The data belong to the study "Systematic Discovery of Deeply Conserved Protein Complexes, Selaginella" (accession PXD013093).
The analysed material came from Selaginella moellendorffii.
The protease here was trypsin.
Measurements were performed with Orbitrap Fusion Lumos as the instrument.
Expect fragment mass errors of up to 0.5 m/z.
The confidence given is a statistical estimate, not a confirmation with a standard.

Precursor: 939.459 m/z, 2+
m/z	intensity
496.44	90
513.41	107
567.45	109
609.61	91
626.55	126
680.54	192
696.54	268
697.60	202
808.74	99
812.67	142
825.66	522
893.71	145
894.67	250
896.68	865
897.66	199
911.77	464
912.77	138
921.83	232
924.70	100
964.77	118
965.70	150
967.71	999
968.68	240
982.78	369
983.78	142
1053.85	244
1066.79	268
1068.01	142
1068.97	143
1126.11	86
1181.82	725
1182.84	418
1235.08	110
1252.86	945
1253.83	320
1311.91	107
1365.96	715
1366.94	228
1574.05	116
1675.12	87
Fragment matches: y5 = 567.45, y6 = 696.54, y7 = 825.66, y8 = 896.68, y9 = 967.71, y10 = 1066.79, y11 = 1181.82, y12 = 1252.86, y13 = 1365.96, b5 = 513.41, b6 = 626.55, b7 = 697.60, b8 = 812.67, b9 = 911.77, b10 = 982.78, b11 = 1053.85, b13 = 1311.91, b15 = 1574.05, b16 = 1675.12, b5-17 = 496.44, b6-17 = 609.61, b7-17 = 680.54, b9-18 = 893.71, b9-17 = 894.67, b10-18 = 964.77, b10-17 = 965.70, y8 M+1 = 897.66, b9 M+1 = 912.77, y9 M+1 = 968.68, b10 M+1 = 983.78, y12 M+1 = 1253.83, y13 M+1 = 1366.94
First choice: DLNGLLADVAAEEDFTGK
Posterior probability: 99%
Modified residues: none
Calculated mass: 1876.9054 Da
Matched intensity: 88%
Bond coverage: 11 of 17
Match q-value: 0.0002
Observed mass: 1876.903 Da